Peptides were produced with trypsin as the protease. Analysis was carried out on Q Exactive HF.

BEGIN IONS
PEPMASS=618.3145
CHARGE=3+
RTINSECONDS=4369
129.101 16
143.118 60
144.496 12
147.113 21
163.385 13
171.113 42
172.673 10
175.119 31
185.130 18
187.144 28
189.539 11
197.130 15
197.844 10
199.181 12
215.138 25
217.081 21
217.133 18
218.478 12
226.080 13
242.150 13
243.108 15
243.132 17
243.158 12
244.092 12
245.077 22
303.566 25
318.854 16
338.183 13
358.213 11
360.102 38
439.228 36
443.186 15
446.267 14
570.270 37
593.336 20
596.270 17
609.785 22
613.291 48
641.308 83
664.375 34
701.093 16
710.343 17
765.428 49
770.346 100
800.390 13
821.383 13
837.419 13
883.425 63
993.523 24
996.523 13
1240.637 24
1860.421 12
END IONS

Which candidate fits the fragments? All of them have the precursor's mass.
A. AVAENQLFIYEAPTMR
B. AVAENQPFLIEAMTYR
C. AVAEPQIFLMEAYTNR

Option: B; peptide: AVAENQPFLIEAMTYR. The counts of b and y ions that match are 5 for A, 13 for B and 3 for C.

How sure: 0.99
Ion assignments: 770.346 y6, 641.308 y5, 883.425 y7, 143.118 a2, 613.291 b6, 171.113 b2, 570.270 y4, 439.228 y3, 175.119 y1, 215.138 int IE-CO, 1240.637 y10, 710.343 b7, 243.132 int IE, 596.270 b6-NH3, 243.108 int NQ, 443.186 int AENQ, 226.080 int EN-H2O, 996.523 y8, 242.150 b3, 338.183 y2, 244.092 int EN, 358.213 int PFL
Further peaks fit a co-eluting peptide: DEDLTAFLASR, 2+, precursor 619.31. Ions: 245.077 b2, 360.102 b3, 593.336 y5, 664.375 y6, 765.428 y7